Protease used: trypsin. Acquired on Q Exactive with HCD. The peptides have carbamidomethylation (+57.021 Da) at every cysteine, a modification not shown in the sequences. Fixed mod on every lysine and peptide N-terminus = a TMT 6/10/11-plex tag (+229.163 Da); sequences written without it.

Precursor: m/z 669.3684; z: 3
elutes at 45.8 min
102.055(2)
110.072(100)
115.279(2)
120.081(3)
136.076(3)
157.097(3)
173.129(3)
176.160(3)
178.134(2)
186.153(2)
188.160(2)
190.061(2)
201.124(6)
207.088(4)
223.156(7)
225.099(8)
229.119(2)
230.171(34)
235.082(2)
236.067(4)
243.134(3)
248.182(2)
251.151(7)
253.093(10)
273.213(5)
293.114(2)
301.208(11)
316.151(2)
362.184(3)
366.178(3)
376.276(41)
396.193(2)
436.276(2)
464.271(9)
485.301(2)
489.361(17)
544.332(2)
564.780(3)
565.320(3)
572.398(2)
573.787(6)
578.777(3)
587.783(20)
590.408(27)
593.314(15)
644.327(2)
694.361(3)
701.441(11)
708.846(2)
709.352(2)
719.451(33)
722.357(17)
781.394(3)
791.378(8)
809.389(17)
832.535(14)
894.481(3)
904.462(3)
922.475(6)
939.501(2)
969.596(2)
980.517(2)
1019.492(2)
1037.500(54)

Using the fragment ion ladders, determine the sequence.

The precursor ion (m/z 669.3684, charge 3+) has a neutral mass of 2005.083 Da.

We read the y series from the C-terminus, starting from water plus a proton (19.018):
y1 376.276: +357.258 = K(+229.16)
y2 489.361: +113.085 = L/I
y3 590.408: +101.047 = T
y4 719.451: +129.043 = E
y5 832.535: +113.084 = L/I
y6 969.596: +137.061 = H
MH+ minus the last y ion: 1036.49 = a gap (residues unknown)

b series read N-terminus first; origin at a proton (1.007):
b1 301.208: +300.201 = A with the terminal +229.16
b2 464.271: +163.063 = Y
b3 593.314: +129.043 = E
b4 722.357: +129.043 = E
b5 809.389: +87.032 = S
b6 922.475: +113.086 = L/I
b7 1037.500: +115.025 = D

The matching peptide is AYEESLDHLETLK; 2005.077 Da is its calculated mass. The ladders do not distinguish L from I.

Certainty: confident
Annotated peaks:
| m/z | ion |
|---|---|
| 102.055 | Imm-E |
| 110.072 | Imm-H |
| 136.076 | Imm-Y |
| 173.129 | internal SL-CO |
| 201.124 | internal SL |
| 223.156 | internal HL-CO |
| 225.099 | internal DH-CO |
| 229.119 | internal LD |
| 230.171 | intact tag |
| 243.134 | internal LE |
| 251.151 | internal HL |
| 253.093 | internal DH |
| 273.213 | a1 |
| 293.114 | internal YE |
| 301.208 | b1 |
| 316.151 | internal SLD |
| 366.178 | internal LDH |
| 376.276 | y1 |
| 436.276 | a2 |
| 464.271 | b2 |
| 485.301 | y6 2+ |
| 489.361 | y2 |
| 565.320 | a3 |
| 572.398 | y3-H2O |
| 578.777 | b8-H2O 2+ |
| 587.783 | b8 2+ |
| 590.408 | y3 |
| 593.314 | b3 |
| 644.327 | b9 2+ |
| 694.361 | a4 |
| 701.441 | y4-H2O |
| 708.846 | b10 2+ |
| 709.352 | b10 2+ iso1 |
| 719.451 | y4 |
| 722.357 | b4 |
| 781.394 | a5 |
| 791.378 | b5-H2O |
| 809.389 | b5 |
| 832.535 | y5 |
| 894.481 | a6 |
| 904.462 | b6-H2O |
| 922.475 | b6 |
| 969.596 | y6 |
| 1019.492 | b7-H2O |
| 1037.500 | b7 |